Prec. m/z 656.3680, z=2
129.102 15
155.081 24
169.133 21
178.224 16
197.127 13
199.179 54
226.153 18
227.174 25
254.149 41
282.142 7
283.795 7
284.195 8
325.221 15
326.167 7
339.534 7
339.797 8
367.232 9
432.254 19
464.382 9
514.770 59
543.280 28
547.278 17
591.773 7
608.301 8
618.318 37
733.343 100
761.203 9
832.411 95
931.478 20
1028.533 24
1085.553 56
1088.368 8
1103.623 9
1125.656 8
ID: ILGPVVDADGISR
Confidence: 99%
Not ruled out: none
Formula: C57H98N16O19 | Monoisotopic mass: 1310.7194 Da | Mass error: +1.5 ppm | Explained intensity: 80% | Bonds covered: 8 of 12 | Order not shown by the fragments: G10-R13
Ion assignments:
129.102 15 ?
155.081 24 internal GP
169.133 21 internal PV-CO
178.224 16 ?
197.127 13 internal PV
199.179 54 a(2)
226.153 18 ?
227.174 25 b(2)
254.149 41 internal GPV
282.142 7 ?
283.795 7 ?
284.195 8 b(3)
325.221 15 ?
326.167 7 ?
339.534 7 ?
339.797 8 ?
367.232 9 internal LGPV
432.254 19 y(4)
464.382 9 ?
514.770 59 y(10)++
543.280 28 y(11)++
547.278 17 y(5)
591.773 7 ?
608.301 8 ?
618.318 37 y(6)
733.343 100 y(7)
761.203 9 ?
832.411 95 y(8)
931.478 20 y(9)
1028.533 24 y(10)
1085.553 56 y(11)
1088.368 8 ?
1103.623 9 ?
1125.656 8 ?

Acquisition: The digestion used trypsin. MS/MS on Orbitrap Fusion Lumos, fragmentation by HCD.